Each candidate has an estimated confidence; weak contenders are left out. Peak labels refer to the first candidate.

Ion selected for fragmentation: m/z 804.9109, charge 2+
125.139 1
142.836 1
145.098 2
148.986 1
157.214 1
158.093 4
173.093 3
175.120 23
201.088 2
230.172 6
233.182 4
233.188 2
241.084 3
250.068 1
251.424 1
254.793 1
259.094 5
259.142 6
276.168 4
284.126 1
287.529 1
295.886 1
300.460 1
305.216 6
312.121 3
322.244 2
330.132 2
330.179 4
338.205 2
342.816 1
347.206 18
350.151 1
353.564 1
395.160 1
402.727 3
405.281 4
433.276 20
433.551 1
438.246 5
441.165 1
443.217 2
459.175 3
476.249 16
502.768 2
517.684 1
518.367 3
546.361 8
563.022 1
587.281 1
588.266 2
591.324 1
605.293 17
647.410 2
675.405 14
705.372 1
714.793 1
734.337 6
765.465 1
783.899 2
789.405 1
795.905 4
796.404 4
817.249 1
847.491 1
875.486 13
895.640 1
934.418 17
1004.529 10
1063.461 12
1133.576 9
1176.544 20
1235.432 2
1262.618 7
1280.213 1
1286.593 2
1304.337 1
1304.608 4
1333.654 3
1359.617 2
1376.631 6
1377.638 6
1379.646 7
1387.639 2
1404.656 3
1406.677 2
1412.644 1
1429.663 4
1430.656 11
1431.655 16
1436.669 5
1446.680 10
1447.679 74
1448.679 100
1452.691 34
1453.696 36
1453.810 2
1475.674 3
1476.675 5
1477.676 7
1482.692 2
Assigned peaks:
  158.093 y1-NH3
  175.120 y1
  259.142 y2-NH3
  276.168 y2
  305.216 intact tag
  312.121 internal-EEA-H2O
  330.132 internal-EEA
  330.179 y3-NH3
  347.206 y3
  405.281 a1
  433.276 b1
  443.217 internal-LEEA
  459.175 internal-EEAE
  476.249 y4
  518.367 a2
  546.361 b2
  587.281 y5-H2O
  588.266 y5-NH3
  605.293 y5
  647.410 a3
  675.405 b3
  734.337 y6
  795.905 p-H2O^2
  796.404 p-NH3^2
  847.491 a5
  875.486 b5
  934.418 y8
  1004.529 b6
  1063.461 y9
  1133.576 b7
  1176.544 y10
  1262.618 b8
  1333.654 b9
Matches:
1. [+304.2071]-QLEEAEEEATR, very high
Error: +6.8 ppm | Bonds covered: 9 of 10 | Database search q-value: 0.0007 | Species: Mus musculus | Observed mass: 1607.807 Da | Residues the ladder does not order: E4-A5

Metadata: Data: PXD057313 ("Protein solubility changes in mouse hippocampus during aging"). Sample species: Mus musculus. Conditions of this sample: run type: fraction series; material: hippocampus; fraction: 8. Digestion: trypsin. Acquisition details: instrument Orbitrap Exploris 480, fragmentation HCD.